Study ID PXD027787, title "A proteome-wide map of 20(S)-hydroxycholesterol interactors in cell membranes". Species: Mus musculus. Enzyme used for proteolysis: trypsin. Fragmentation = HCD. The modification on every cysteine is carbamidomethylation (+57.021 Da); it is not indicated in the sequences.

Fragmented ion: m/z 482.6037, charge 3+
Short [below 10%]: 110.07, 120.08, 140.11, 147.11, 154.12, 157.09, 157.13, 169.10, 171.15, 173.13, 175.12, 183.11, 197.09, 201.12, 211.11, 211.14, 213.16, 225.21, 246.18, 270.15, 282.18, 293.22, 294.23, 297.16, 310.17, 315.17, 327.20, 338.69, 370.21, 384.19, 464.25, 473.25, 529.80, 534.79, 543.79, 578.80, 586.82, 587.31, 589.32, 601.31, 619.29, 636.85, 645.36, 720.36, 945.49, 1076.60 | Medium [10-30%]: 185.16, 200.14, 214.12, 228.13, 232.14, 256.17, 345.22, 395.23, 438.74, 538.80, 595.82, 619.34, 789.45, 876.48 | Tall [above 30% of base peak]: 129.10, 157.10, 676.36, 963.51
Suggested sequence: [+43.0058]-IVNLSSLGHHLGR - highly likely, 90%
Modified residues: carbamylation on the N-terminus
Calculated monoisotopic mass: 1444.7899 Da
Precursor error: -0.4 ppm
Intensity explained: 82%
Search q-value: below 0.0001
Observed mass: 1444.789 Da
Assigned peaks:
imm H 110.07
a1 129.10
b1 157.10
int. LS-CO 173.13
y1 175.12
int. LS-H2O 183.11
int. NL-CO 200.14
int. LS 201.12
int. VN 214.12
int. NL 228.13
y2 232.14
b2 256.17
int. NLS-H2O 297.16
y5²⁺ 310.17
int. NLS 315.17
int. VNL 327.20
y6²⁺ 338.69
y3 345.22
b3 370.21
y7²⁺ 395.23
y8²⁺ 438.74
y9-H2O²⁺ 473.25
y10-H2O²⁺ 529.80
y10²⁺ 538.80
y11-H2O²⁺ 586.82
y11-NH3²⁺ 587.31
y11²⁺ 595.82
y5 619.34
y12-NH3²⁺ 636.85
y12²⁺ 645.36
y6 676.36
y7 789.45
y8 876.48
y9-H2O 945.49
y9 963.51
y10 1076.60